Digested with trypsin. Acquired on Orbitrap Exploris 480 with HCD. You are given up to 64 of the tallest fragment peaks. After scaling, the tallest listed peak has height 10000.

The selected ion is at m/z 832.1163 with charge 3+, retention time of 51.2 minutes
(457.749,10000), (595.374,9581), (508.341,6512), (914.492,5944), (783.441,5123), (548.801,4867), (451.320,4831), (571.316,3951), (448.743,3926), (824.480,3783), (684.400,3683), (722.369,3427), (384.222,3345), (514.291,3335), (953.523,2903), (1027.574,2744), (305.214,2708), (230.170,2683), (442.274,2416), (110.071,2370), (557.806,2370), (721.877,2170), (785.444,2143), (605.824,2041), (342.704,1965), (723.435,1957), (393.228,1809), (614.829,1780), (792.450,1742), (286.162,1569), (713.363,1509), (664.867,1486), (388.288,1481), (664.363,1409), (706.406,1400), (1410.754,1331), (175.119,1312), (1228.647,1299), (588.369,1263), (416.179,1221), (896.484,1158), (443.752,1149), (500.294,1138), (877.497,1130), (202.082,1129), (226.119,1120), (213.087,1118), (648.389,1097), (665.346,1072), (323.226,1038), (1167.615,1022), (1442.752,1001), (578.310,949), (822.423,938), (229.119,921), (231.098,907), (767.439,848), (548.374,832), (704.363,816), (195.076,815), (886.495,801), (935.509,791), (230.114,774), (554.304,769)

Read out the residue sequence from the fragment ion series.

Precursor (3+) at m/z 832.1163: neutral mass 2493.327 Da.

y ions: C-terminus first, starting mass water plus a proton (19.018):
y1 451.320: +432.302 = K(+304.21)
y2 508.341: +57.021 = G
y3 595.374: +87.033 = S
y4 723.435: +128.061 = Q
y5 824.480: +101.045 = T
y6 953.523: +129.043 = E
y8 1167.615: +214.092 = tentatively D + V, order unknown
Taking the last y ion from MH+ leaves 1326.72 = a gap that this step does not resolve

The b ladder begins at 1.007 (a proton) and is read from the N-terminus:
b1 442.274: +441.267 = H with the terminal +304.21
b2 571.316: +129.042 = E
b3 684.400: +113.084 = L/I
b4 785.444: +101.044 = T
b5 914.492: +129.048 = E
b6 1027.574: +113.082 = L/I
b8 1228.647: +201.073 = tentatively N + S, order unknown
b10 1442.752: +214.105 = tentatively D + V, order unknown

Across the two ladders, b 1228.647 to the complement of y 1167.615: 99.08 = V
Across the two ladders, b 1442.752 to the complement of y 1167.615: 115.03 = D
Across the two ladders, b 1442.752 to the complement of y 953.523: 99.07 = V

Reading, N- to C-terminus: (tmtpro)-HELTEL{201.073}VDVETQSGK(tmtpro) (unresolved stretches are given as masses). L stands for leucine or isoleucine, which have the same mass.

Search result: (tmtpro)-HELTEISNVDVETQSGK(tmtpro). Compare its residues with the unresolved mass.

- SN: calculated 201.075, observed 201.073
Peptide mass: 2493.321 Da (calculated).

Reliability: 99%
Peak labels: 451.320: y_1 | 508.341: y_2 | 595.374: y_3 | 723.435: y_4 | 824.480: y_5 | 953.523: y_6 | 1167.615: y_8 | 442.274: b_1 | 571.316: b_2 | 286.162: b_2^2+ | 684.400: b_3 | 342.704: b_3^2+ | 785.444: b_4 | 393.228: b_4^2+ | 914.492: b_5 | 457.749: b_5^2+ | 1027.574: b_6 | 514.291: b_6^2+ | 557.806: b_7^2+ | 1228.647: b_8 | 614.829: b_8^2+ | 664.363: b_9^2+ | 1442.752: b_10 | 721.877: b_10^2+ | 706.406: y_4-NH3 | 935.509: y_6-H2O | 767.439: b_4-H2O | 384.222: b_4-H2O^2+ | 896.484: b_5-H2O | 448.743: b_5-H2O^2+ | 548.801: b_7-H2O^2+ | 605.824: b_8-H2O^2+ | 713.363: b_10-NH3^2+ | 886.495: a_5 | 202.082: int(SN) | 213.087: int(TE-H2O) | 229.119: int(VE) | 230.114: int(TQ) | 231.098: int(TE) | 416.179: int(SNVD) | 110.071: immonium H | 305.214: cleaved tag | 664.867: b_9^2+ 13C